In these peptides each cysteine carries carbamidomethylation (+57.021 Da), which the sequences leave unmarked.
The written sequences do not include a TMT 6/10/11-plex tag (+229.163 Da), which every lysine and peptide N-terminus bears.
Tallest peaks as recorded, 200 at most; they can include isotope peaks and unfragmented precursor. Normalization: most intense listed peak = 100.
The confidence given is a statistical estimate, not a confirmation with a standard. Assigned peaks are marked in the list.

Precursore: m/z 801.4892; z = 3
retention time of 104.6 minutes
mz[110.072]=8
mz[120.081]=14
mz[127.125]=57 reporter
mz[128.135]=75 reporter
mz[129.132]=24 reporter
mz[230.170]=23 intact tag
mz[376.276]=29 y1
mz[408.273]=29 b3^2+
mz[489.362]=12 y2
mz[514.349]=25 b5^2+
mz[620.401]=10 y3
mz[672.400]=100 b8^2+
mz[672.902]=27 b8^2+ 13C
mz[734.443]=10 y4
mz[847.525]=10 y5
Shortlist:
- KLDVLSNDLVINMIK [99%]
Calculated monoisotopic mass: 2401.4587 Da
Error: -5.4 ppm
From protein: Fructose-1,6-bisphosphatase 1 (fbp1b, Q7T337)
Precursor neutral mass: 2401.446 Da

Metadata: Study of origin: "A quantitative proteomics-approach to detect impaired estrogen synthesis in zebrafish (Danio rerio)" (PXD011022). Source organism: Danio rerio. Experimental condition: material: liver; time: 21 days exposure. Protease for the digest: trypsin. For these measurements the instrument was Q Exactive.